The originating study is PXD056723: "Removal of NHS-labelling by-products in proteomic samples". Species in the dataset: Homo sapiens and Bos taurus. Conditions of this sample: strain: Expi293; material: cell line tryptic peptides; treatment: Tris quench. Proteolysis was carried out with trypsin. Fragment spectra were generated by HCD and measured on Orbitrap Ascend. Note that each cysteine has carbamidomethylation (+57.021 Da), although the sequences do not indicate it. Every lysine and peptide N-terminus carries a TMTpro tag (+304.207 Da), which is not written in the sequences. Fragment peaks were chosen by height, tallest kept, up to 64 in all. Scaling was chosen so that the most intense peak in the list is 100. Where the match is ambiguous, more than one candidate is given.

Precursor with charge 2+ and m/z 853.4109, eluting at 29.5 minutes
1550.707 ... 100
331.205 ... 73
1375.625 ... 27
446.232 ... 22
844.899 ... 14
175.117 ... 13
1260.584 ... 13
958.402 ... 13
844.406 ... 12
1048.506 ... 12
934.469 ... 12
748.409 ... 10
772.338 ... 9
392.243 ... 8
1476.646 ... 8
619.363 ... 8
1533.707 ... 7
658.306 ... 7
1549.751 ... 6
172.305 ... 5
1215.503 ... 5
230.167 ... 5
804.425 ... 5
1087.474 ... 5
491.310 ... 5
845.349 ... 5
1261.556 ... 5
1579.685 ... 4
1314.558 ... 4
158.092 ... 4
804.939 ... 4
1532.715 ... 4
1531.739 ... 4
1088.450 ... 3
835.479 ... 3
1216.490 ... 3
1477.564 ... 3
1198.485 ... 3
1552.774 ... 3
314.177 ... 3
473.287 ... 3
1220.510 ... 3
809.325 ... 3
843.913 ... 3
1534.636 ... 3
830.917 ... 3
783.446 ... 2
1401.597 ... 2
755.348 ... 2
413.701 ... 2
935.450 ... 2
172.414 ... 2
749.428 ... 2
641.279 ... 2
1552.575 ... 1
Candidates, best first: {"SVQEGENPDDGVR": 0.99}
Modified residues: only the fixed ones | Share of listed intensity explained: 58% | Species: Homo sapiens | Observed mass: 1704.807 Da | Residues the ladder does not order: G5-E6, P8-D9, G11-V12
Ions assigned:
- y1-NH3, 158.092
- y1, 175.117
- y3-NH3, 314.177
- y3, 331.205
- b1, 392.243
- y4, 446.232
- b2, 491.310
- b3, 619.363
- y6-NH3, 641.279
- y6, 658.306
- b4, 748.409
- y7, 772.338
- precursor-H2O²⁺, 844.406
- precursor-NH3²⁺, 844.899
- b6, 934.469
- y9, 958.402
- b7, 1048.506
- y10, 1087.474
- y11-NH3, 1198.485
- y11, 1215.503
- b9, 1260.584
- y12, 1314.558
- b10, 1375.625
- b12, 1531.739